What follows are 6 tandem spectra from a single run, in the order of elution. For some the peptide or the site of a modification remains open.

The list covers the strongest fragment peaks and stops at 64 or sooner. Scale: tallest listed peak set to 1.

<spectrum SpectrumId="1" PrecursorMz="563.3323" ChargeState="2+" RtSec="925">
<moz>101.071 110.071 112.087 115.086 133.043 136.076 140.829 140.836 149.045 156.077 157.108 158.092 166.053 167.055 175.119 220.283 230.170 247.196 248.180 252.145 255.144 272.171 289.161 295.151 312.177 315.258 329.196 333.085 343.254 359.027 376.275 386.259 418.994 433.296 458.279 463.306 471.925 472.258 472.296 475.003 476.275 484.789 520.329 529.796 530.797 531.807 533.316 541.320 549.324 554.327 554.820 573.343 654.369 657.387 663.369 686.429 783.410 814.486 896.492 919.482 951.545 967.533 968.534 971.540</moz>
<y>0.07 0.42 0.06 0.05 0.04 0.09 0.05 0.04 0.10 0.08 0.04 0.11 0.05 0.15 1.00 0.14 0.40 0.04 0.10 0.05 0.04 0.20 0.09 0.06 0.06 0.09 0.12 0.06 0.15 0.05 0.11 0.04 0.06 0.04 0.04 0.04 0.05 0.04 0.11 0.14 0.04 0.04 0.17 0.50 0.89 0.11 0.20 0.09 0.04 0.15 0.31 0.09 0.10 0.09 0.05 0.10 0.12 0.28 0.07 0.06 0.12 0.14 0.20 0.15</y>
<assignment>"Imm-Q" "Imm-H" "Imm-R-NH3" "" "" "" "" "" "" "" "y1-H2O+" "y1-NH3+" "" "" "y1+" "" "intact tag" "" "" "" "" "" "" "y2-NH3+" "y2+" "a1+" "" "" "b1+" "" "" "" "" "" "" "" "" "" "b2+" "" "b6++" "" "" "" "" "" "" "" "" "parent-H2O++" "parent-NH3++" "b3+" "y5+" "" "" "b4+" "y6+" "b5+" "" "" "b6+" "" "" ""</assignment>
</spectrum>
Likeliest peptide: (tmt)-LETIQHR (99%)
Bonds covered: 6 of 6
Protein match: Shikimate kinase (aroK, A0A6P1ZQM2)
Taxon: Oceanidesulfovibrio marinus
Observed mass: 1124.650 Da
Stretches of unproven order: none

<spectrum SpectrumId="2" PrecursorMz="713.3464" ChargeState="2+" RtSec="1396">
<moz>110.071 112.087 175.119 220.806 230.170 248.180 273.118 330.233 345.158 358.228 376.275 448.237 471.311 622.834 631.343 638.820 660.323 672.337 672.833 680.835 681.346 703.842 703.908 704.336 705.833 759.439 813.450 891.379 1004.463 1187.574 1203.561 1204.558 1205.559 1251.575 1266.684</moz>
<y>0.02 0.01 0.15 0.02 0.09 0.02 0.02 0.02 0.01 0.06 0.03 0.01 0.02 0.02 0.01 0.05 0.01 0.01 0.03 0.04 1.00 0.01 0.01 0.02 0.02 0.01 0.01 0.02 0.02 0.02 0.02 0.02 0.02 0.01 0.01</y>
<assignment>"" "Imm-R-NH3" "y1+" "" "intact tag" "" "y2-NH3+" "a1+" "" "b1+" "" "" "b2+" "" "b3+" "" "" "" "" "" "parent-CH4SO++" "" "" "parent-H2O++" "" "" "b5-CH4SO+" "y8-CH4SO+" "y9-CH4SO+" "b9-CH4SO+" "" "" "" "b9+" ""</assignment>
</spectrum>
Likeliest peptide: (tmt)-QLC(cam)M(ox)VAGMDR (60%); or (tmt)-QLC(cam)MVAGM(ox)DR (25%)
The doubt is over which residue is modified.
Protein match: Aspartate--tRNA(Asp/Asn) ligase (aspS, A0A6P1ZJT6)
Taxon: Oceanidesulfovibrio marinus
Observed mass: 1424.678 Da

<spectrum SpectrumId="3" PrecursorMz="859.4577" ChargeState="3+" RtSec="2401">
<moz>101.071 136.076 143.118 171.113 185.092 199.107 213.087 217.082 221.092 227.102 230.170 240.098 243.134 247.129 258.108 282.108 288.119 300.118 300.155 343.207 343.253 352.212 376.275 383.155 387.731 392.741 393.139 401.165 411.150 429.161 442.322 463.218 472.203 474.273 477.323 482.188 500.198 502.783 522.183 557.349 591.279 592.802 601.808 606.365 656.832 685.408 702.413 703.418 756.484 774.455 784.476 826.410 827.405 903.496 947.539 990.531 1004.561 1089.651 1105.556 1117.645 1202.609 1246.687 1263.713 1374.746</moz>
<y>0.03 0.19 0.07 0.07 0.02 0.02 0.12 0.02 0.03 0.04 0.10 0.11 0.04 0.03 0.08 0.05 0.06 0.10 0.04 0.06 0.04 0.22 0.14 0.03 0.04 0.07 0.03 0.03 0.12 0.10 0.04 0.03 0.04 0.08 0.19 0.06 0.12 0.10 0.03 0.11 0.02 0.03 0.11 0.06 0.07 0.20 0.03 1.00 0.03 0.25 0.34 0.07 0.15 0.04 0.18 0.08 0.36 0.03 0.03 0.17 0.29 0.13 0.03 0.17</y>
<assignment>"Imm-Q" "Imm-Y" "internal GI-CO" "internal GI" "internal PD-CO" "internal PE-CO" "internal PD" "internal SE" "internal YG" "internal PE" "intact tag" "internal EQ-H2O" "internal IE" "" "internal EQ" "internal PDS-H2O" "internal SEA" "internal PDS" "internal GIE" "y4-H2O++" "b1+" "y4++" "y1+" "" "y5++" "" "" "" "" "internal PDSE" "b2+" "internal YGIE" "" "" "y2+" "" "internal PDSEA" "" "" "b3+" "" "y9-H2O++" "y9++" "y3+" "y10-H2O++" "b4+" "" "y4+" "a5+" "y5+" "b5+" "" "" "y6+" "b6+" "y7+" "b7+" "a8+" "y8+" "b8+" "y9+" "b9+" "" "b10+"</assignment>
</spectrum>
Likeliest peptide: (tmt)-IVDQVYGIEQPDSEAPETK(tmt) (99%)
Bonds covered: 18 of 18
Protein match: DUF1318 domain-containing protein (E8L03_19740, A0ABX6NMS3)
Taxon: Oceanidesulfovibrio marinus
Observed mass: 2575.351 Da
Stretches of unproven order: none

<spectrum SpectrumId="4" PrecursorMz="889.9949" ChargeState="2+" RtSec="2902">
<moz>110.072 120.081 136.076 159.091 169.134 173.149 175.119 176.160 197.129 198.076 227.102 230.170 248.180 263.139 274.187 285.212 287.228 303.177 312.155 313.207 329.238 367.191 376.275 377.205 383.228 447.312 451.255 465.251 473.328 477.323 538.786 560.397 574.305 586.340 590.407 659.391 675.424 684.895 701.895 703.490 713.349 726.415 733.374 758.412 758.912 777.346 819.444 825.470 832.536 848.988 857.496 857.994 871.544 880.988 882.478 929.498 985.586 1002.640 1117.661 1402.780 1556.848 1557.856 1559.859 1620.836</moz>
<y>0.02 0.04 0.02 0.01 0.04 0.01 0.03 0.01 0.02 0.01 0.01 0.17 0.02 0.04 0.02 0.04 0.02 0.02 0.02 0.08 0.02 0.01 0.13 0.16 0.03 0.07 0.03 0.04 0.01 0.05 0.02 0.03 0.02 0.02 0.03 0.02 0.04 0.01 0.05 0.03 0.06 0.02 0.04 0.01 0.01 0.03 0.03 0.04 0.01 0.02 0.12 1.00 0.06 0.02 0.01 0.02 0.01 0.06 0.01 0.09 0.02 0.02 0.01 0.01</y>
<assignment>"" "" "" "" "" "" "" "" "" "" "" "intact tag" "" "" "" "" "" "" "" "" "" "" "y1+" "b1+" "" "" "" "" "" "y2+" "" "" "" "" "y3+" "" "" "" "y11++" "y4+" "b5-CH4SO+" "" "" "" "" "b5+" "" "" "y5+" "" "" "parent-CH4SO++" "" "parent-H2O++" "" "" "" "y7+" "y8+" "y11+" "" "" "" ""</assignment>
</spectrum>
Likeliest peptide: (tmt)-M(ox)PGMDGLELLTK(tmt) (99%)
Bonds covered: 8 of 11
Protein match: Sigma-54-dependent Fis family transcriptional regulator (DQK91_20225, A0A6P1ZF02)
Taxon: Oceanidesulfovibrio marinus
Observed mass: 1777.975 Da
Stretches of unproven order: P2-M4, G6-L7
Likely interfering peptide: (tmt)-QLDM(ox)PVFASSTEMNPVDIAK(tmt) (3+), giving y2+ 447.312, y3+ 560.397, b3+ 586.340, y4+ 675.424, b4+ 733.374, y6+ 871.544, b6+ 929.498, y7+ 985.586

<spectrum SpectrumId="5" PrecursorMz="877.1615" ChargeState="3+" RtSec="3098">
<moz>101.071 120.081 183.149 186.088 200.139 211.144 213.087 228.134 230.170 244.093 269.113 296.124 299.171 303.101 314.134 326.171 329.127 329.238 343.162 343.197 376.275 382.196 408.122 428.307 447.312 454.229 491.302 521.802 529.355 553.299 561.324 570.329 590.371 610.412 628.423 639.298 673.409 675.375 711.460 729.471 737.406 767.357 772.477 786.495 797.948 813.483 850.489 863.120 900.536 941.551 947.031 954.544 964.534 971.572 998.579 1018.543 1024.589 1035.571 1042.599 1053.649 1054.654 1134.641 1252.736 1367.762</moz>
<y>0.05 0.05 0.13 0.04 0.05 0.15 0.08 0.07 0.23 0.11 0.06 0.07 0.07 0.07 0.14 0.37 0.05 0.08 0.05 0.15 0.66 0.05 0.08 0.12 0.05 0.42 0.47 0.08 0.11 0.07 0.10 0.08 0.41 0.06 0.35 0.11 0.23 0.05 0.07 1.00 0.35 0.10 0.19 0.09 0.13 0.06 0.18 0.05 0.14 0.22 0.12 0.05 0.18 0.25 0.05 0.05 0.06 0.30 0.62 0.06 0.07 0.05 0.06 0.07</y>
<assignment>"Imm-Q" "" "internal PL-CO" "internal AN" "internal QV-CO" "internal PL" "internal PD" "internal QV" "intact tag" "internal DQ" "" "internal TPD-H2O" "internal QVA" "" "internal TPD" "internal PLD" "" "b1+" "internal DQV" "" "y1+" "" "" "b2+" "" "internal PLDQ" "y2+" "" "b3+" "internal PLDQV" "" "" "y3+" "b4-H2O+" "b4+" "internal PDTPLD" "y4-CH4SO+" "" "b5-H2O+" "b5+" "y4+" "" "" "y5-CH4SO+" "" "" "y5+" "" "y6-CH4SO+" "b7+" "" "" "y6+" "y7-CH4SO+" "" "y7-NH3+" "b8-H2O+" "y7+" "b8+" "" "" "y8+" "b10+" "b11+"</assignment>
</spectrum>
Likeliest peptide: (tmt)-VVTVTPDTPLDQVANLM(ox)VDK(tmt) (90%)
Bonds covered: 17 of 19
Protein match: CBS domain-containing protein (DQK91_06750, A0A6P1ZIB9)
Taxon: Oceanidesulfovibrio marinus
Observed mass: 2628.463 Da
Stretches of unproven order: P6-D7, P9-L10

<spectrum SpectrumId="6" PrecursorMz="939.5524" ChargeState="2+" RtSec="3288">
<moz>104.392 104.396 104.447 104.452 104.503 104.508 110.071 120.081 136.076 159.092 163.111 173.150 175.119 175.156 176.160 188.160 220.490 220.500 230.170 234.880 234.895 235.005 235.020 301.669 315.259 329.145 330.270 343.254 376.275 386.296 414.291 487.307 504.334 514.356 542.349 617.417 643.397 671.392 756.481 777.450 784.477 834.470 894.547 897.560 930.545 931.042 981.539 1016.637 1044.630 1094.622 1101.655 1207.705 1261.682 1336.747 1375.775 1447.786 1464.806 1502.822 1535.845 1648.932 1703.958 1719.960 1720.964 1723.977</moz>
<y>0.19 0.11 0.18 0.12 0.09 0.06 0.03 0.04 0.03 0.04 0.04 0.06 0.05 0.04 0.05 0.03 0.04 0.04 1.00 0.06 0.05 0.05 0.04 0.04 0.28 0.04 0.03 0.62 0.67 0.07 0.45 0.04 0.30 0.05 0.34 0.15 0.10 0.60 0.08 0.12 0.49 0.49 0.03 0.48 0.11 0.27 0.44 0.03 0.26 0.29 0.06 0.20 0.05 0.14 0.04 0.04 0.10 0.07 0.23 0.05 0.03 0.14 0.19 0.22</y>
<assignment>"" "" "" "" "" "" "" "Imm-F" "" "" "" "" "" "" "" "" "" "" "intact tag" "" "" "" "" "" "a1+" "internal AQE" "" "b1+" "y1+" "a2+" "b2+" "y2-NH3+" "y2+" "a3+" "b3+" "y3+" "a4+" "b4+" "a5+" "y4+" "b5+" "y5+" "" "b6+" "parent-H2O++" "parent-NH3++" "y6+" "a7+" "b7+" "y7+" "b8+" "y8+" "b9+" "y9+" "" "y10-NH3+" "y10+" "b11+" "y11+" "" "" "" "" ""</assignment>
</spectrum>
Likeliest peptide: (tmt)-LAQEILFGC(cam)LQK(tmt) (99%)
Bonds covered: 11 of 11
Protein match: ATP-dependent Clp protease ATP-binding subunit ClpA (clpA, A0A6P1ZJ79)
Taxon: Oceanidesulfovibrio marinus
Observed mass: 1877.090 Da
Stretches of unproven order: none

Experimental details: Species sampled: Oceanidesulfovibrio marinus. Conditions of this sample: run type: fraction series; strain: CS1; material: cells. The protease here was trypsin. MS2 spectra: HCD, acquired on Q Exactive Plus.